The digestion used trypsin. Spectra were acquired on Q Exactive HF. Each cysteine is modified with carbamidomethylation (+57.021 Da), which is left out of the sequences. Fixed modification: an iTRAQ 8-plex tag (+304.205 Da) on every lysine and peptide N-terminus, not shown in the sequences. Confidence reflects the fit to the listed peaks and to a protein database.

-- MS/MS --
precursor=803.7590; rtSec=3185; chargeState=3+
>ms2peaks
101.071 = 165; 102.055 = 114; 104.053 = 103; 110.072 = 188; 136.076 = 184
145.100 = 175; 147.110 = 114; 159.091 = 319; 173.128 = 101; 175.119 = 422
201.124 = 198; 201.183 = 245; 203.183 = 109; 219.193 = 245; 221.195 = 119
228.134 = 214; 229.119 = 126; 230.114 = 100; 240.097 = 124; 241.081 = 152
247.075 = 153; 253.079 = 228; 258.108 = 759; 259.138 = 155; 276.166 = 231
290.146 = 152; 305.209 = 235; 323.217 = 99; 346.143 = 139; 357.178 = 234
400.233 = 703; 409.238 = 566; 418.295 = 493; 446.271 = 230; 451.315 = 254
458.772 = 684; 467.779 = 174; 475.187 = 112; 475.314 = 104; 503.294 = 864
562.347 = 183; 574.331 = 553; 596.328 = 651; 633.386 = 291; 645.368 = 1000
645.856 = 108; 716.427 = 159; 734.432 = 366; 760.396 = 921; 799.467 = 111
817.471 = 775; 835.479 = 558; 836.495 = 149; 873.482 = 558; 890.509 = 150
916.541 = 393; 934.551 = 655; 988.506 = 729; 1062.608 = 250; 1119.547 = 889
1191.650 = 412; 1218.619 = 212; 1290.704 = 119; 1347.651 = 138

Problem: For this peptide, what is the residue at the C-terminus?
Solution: Arginine, written R.

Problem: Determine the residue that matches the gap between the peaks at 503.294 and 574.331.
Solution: The step is 71.037; alanine (A) has residue mass 71.037 and matches it.

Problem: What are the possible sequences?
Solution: LGSATTVQEVMDLDAAGGITR
Conf.: very high

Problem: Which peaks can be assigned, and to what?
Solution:
* 175.119 = y1
* 276.166 = y2
* 446.271 = y4
* 503.294 = y5
* 574.331 = y6
* 645.368 = y7
* 760.396 = y8
* 873.482 = y9
* 988.506 = y10
* 1119.547 = y11
* 1218.619 = y12
* 1347.651 = y13
* 418.295 = b1
* 475.314 = b2
* 562.347 = b3
* 633.386 = b4
* 734.432 = b5
* 835.479 = b6
* 934.551 = b7
* 1062.608 = b8
* 1191.650 = b9
* 1290.704 = b10
* 259.138 = y2-NH3
* 716.427 = b5-H2O
* 817.471 = b6-H2O
* 916.541 = b7-H2O
* 173.128 = internal-TV-CO
* 201.124 = internal-TV
* 228.134 = internal-VQ
* 229.119 = internal-EV
* 230.114 = internal-QE-CO
* 240.097 = internal-QE-H2O
* 247.075 = internal-MD
* 258.108 = internal-QE
* 346.143 = internal-VMD
* 357.178 = internal-VQE
* 475.187 = internal-EVMD
* 101.071 = imm Q
* 102.055 = imm E
* 104.053 = imm M

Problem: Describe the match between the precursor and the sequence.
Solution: The error is +1.2 ppm relative to the theoretical m/z of 803.7581.

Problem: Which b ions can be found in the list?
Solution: b1, b2, b3, b4, b5, b6, b7, b8, b9 and b10.